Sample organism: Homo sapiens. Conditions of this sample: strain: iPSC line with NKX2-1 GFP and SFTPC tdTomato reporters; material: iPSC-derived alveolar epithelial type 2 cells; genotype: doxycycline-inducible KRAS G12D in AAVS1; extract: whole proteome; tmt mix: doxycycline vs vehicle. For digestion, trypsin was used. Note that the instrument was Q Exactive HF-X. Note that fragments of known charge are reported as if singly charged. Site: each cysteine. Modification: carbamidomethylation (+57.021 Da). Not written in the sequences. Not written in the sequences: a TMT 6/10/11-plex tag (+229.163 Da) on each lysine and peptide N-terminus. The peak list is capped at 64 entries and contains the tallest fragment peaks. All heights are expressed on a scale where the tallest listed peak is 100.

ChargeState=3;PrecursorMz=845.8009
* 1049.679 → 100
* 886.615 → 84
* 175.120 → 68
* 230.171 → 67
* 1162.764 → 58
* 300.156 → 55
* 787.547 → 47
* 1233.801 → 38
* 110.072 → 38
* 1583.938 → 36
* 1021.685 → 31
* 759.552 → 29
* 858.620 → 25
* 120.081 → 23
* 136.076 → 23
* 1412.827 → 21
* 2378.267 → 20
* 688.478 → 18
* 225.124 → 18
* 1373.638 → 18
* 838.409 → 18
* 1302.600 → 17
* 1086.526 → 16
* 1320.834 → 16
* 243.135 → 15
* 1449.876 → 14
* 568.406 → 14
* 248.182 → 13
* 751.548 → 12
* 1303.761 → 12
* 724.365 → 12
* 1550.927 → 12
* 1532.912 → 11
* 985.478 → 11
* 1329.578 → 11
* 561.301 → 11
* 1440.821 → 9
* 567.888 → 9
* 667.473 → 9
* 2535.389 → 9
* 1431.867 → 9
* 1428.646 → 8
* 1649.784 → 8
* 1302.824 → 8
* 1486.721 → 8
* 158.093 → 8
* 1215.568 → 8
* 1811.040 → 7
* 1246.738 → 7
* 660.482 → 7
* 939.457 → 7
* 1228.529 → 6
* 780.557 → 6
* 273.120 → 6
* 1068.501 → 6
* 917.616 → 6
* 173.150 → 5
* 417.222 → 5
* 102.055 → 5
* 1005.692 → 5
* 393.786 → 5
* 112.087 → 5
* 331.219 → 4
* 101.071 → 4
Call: TKVVYLASETFNYSAIDR
ID confidence: very strong, 99%
Not ruled out: none close
Mods: only the fixed ones; Formula: C110[13C]8H185N25[15N]2O34; Mass error: +0.9 ppm; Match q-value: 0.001; From protein: Phosphatidylinositol 4-kinase type 2-alpha (PI4K2A, Q9BTU6); Position in protein: 211-228; Organism: Homo sapiens; Neutral mass: 2534.381 Da; Residues whose order the peaks leave open: S14-D17
Assignments: 102.055 is E immonium | 112.087 is R-NH3 immonium | 120.081 is F immonium | 136.076 is Y immonium | 158.093 is y1-NH3 | 175.120 is y1 | 230.171 is whole tag | 273.120 is y2-NH3 | 300.156 is internal AID | 331.219 is b1 | 561.301 is y5 | 660.482 is a2 | 688.478 is b2 | 724.365 is y6 | 759.552 is a3 | 787.547 is b3 | 838.409 is y7 | 858.620 is a4 | 886.615 is b4 | 985.478 is y8 | 1021.685 is a5 | 1049.679 is b5 | 1086.526 is y9 | 1162.764 is b6 | 1215.568 is y10 | 1233.801 is b7 | 1302.600 is y11 | 1302.824 is b8-H2O | 1320.834 is b8 | 1373.638 is y12 | 1431.867 is b9-H2O | 1449.876 is b9 | 1486.721 is y13 | 1532.912 is b10-H2O | 1550.927 is b10 | 1649.784 is y14 | 2535.389 is precursor